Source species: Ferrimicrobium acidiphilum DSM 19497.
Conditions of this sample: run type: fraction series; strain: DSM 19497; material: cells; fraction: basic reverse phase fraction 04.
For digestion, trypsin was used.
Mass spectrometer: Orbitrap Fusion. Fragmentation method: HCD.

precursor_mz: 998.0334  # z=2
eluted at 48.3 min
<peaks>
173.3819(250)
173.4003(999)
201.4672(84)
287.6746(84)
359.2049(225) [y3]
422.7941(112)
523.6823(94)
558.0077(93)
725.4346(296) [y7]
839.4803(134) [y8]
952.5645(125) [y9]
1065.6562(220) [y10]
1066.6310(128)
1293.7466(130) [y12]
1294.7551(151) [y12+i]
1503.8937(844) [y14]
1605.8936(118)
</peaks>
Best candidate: M(+15.99)ADGTPLDIILNPLGVPSR - 0.90
Formula: C87H147N23O28S; Theoretical neutral mass: 1994.0507 Da; Explained intensity: 52%; Cleavages seen: 7 of 18; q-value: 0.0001; Species: Ferrimicrobium acidiphilum; Precursor neutral mass: 1994.052 Da; Order not fixed by the main ion series: M1-T5, P6-L7, D8-I9, P13-V16, P17-R19